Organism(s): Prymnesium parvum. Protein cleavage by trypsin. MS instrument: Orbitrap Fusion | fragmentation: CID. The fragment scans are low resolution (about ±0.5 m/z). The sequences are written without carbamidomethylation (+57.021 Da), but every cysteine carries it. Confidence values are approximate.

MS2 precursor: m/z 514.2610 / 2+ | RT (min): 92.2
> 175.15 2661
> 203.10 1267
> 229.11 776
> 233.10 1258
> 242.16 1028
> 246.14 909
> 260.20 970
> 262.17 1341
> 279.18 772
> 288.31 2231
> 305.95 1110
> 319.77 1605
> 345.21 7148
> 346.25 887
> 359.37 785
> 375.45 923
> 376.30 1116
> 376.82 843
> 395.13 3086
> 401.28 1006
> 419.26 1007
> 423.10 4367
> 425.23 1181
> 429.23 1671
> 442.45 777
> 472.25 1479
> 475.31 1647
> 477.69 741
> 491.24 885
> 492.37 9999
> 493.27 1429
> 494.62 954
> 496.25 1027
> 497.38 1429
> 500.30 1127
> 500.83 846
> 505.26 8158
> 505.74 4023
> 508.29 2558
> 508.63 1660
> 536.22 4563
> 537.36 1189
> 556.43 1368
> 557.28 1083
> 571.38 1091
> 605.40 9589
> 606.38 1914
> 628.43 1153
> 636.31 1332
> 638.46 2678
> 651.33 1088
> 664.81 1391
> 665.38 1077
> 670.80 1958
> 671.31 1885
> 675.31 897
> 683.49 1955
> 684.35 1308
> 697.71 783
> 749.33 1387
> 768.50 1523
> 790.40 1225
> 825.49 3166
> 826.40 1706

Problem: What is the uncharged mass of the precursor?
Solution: 1026.507 Da, from (m/z − 1.00728) × 2.

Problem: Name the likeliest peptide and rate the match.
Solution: DSGYLFGLR, probability 0.99

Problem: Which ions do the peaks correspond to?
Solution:
175.15 → y1 or a2
203.10 → b2
242.16 → b3-H2O
260.20 → b3
288.31 → y2
345.21 → y3
423.10 → b4
475.31 → y4-NH3
492.37 → y4
493.27 → y4 M+1
505.26 → p-H2O²⁺
536.22 → b5
537.36 → b5 M+1
605.40 → y5
606.38 → y5 M+1
665.38 → b6-H2O
768.50 → y6
825.49 → y7
826.40 → y7 M+1

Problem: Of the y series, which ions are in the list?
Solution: y2, y3, y4, y5, y6 and y7.

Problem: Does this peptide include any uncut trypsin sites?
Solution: None were missed.